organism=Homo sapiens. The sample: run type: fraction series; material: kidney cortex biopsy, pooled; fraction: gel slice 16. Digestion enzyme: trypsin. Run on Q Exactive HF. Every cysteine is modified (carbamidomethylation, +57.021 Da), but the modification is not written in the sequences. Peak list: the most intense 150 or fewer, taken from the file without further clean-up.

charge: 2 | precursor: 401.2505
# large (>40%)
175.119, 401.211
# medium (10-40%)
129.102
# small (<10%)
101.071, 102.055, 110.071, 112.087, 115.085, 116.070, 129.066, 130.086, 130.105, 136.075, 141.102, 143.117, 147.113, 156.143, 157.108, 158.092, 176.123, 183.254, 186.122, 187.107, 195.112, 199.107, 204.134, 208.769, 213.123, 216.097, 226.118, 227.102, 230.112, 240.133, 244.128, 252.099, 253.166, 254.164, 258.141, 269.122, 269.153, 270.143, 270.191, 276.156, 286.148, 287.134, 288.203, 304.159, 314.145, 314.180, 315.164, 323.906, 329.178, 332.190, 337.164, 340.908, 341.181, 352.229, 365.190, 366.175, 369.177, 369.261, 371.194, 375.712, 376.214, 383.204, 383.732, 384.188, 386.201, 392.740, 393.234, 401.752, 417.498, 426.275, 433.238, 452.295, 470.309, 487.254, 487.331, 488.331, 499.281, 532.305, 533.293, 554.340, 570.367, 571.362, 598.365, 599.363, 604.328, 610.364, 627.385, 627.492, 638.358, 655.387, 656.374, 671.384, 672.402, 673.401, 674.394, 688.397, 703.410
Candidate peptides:
1. IRVTQGK | 0.99
Modifications: none
Elemental formula: C34H64N12O10
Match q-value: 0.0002
Precursor neutral mass: 800.486 Da
Assigned peaks: 101.071 -> Q immonium; 112.087 -> R-NH3 immonium; 129.102 -> y1-H2O; 130.086 -> y1-NH3; 130.105 -> y1-H2O isotope; 147.113 -> y1; 186.122 -> y2-H2O; 187.107 -> y2-NH3; 204.134 -> y2; 253.166 -> b2-NH3; 258.141 -> y5-NH3++; 269.122 -> internal TQG-H2O; 270.191 -> b2; 287.134 -> internal TQG; 314.180 -> y3-H2O; 315.164 -> y3-NH3; 329.178 -> internal VTQ; 332.190 -> y3; 352.229 -> b3-NH3; 369.261 -> b3; 386.201 -> internal VTQG; 392.740 -> parent-NH3++; 433.238 -> y4; 452.295 -> b4-H2O; 470.309 -> b4; 532.305 -> y5; 570.367 -> a5; 598.365 -> b5; 638.358 -> b6-NH3; 655.387 -> b6; 671.384 -> y6-NH3; 688.397 -> y6